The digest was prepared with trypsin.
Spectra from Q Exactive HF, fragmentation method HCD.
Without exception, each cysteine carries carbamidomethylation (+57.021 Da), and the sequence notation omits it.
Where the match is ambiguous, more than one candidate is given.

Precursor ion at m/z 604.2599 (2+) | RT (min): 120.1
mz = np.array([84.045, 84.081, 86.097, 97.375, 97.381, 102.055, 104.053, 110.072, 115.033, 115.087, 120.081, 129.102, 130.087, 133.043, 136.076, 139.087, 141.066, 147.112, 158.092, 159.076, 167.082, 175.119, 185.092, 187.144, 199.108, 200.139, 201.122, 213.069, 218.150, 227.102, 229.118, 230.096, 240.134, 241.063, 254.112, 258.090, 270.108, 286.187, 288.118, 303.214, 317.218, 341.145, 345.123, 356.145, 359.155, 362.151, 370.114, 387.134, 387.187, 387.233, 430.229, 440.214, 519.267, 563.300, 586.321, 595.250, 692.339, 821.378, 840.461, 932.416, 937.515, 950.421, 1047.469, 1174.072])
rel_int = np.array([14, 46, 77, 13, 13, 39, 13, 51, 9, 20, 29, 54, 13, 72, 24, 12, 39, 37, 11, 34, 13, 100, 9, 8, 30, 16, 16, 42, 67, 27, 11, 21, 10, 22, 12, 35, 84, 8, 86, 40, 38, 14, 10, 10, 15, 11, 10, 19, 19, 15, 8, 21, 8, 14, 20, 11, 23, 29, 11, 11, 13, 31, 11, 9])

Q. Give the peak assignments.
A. 84.045: immonium E-H2O; 84.081: immonium K-NH3; 102.055: immonium E; 104.053: immonium M; 133.043: a1; 158.092: y1-NH3; 175.119: y1; 230.096: a2; 258.090: b2; 286.187: y2-NH3; 303.214: y2; 356.145: internal PEE; 387.134: b3; 563.300: y4; 595.250: prec-H2O²⁺; 692.339: y5; 821.378: y6; 932.416: y7-H2O; 950.421: y7; 1047.469: y8

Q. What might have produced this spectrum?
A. CPEEEMEKR (0.99)

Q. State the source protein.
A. adenylate kinase (CHLRE_01g029750v5, A0A2K3E6L7), residues 171 to 179; the same sequence is also encoded elsewhere (other genes: 1).

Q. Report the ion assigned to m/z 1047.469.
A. The signal at m/z 1047.469 corresponds to y8, namely the last 8 residues (PEEEMEKR), charge 1+.

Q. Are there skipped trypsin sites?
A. 1 altogether: after K8.